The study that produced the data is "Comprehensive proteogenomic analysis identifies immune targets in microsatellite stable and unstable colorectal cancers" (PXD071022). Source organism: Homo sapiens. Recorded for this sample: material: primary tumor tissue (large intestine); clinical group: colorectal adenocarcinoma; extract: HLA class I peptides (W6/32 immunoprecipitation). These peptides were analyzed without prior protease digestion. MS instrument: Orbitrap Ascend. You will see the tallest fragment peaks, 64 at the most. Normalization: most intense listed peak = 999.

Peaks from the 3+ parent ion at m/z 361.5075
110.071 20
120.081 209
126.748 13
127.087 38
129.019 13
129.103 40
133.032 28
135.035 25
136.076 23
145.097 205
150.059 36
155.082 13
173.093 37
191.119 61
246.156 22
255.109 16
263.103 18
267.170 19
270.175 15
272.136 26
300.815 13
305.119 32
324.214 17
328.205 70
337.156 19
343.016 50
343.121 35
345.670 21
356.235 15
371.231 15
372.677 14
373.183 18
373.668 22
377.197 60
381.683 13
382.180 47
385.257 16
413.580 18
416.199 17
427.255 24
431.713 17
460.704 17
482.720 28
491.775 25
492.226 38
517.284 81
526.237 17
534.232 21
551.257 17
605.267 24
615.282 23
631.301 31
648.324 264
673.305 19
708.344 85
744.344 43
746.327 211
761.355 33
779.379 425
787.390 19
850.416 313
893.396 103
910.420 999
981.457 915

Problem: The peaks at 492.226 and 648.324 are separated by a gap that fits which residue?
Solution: The distance between the peaks is 156.098, which fits the residue mass of arginine (R), 156.101.

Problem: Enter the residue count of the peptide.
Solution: Its length is 9 residues.

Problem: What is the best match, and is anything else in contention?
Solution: TAFDRDRAM
P(correct): 99%
Other candidates: nothing close

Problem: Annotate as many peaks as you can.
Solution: y1 = 150.059, y3 = 377.197, y4 = 492.226, y5 = 648.324, y6 2+ = 382.180, y7 = 910.420, y8 = 981.457, b2 = 173.093, b7 2+ = 431.713, y5-NH3 = 631.301, y6-NH3 = 746.327, y6-NH3 2+ = 373.668, y7-NH3 = 893.396, y8-NH3 2+ = 482.720, b2-H2O = 155.082, a2 = 145.097, internal FD = 263.103, internal DR = 272.136, internal FDRD = 534.232, imm F = 120.081

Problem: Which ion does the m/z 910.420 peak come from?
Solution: m/z 910.420, ion y7, the last 7 residues (FDRDRAM), charge 1+.

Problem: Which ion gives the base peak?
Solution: The signal at m/z 910.420 is annotated y7: the last 7 residues (FDRDRAM), charge 1+.

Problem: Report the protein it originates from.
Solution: E3 ubiquitin-protein ligase TRIP12 (TRIP12, Q14669), residues 1554 to 1562.